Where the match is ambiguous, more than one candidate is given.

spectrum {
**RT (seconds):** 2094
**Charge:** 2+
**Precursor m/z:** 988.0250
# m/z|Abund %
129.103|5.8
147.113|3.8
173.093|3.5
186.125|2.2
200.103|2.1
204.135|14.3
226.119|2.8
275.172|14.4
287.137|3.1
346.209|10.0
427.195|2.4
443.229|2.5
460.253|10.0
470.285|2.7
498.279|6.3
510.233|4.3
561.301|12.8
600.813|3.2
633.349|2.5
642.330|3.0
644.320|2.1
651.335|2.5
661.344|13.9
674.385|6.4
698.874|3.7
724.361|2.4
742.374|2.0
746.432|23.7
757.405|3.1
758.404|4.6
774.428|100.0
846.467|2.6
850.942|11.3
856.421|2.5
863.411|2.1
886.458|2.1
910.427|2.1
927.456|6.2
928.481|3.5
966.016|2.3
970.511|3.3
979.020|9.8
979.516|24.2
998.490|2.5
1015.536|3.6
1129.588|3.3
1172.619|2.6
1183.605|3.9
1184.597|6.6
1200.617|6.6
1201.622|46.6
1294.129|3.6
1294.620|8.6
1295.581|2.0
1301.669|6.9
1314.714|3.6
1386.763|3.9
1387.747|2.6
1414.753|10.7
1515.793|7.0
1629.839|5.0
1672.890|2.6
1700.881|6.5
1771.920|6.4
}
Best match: RQNVYIPGSNATLTNAAGK (prob. 0.99)
Elemental formula: C84H139N27O28
Measured neutral mass: 1974.035 Da
Stretches of unproven order: R1-V4, P7-S9
Peak assignments:
774.428 b6
1201.622 y13
979.516 precursor-NH3^2
746.432 a6
275.172 y3
204.135 y2
661.344 b5
561.301 y6
850.942 b16^2
1414.753 b13
346.209 y4
460.253 y5
979.020 precursor-H2O^2
1515.793 b14
1301.669 b12
1200.617 b11
1184.597 y13-NH3
1700.881 b16
674.385 y7
1771.920 b17
498.279 b4
129.103 y1-H2O
1629.839 b15
758.404 b14^2
1386.763 a13
147.113 y1
698.874 b13-H2O^2
1015.536 b9
1314.714 y14
173.093 int(AT)
1129.588 b10
600.813 b11^2
287.137 int(NAT)
757.405 b6-NH3
642.330 b12-H2O^2
470.285 a4
1172.619 a11
1672.890 a16
846.467 y9
633.349 a5
443.229 y5-NH3
651.335 b12^2
427.195 int(PGSNA)
186.125 y2-H2O
200.103 int(AAG)
886.458 b17^2
644.320 b5-NH3

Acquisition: The origin of the sample is Homo sapiens. Fragmentation method: HCD.